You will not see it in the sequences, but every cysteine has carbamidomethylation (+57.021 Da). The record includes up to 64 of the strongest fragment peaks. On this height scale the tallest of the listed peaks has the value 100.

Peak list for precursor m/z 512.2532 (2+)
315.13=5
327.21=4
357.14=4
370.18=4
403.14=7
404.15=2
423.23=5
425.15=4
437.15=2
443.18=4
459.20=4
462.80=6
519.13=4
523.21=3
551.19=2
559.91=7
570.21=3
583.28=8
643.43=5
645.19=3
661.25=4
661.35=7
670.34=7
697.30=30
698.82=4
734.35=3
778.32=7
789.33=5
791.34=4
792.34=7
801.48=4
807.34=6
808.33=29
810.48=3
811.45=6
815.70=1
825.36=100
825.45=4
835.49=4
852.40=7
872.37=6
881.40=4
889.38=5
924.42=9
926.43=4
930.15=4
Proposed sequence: VVQNCFEK
Confidence in the match: secure, 98%
Also possible: none
Calculated monoisotopic mass: 1022.4855 Da
Mass error: +6.2 ppm
Matched intensity: 55%
Cleavages seen: 4 of 7
Precursor neutral mass: 1022.492 Da
Interpreted peaks: 423.23: y3, 697.30: y5, 825.36: y6, 924.42: y7, 807.34: y6-H2O, 808.33: y6-NH3, 583.28: b5-H2O, 403.14: int QNC, 437.15: int CFE, 551.19: int NCFE

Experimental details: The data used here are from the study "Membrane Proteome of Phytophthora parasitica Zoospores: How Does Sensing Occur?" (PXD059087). The sample is from Phytophthora nicotianae. Experimental condition: material: zoospore flagella membrane fraction; time: zoospore stage; medium: V8 liquid medium, then 2% water agar for 7 days, zoospores released in water; extract: membrane-enriched (Mem-PER), SDS-PAGE gel band in-gel tryptic digest. Peptides were produced with trypsin as the protease. Acquisition instrument: timsTOF Pro.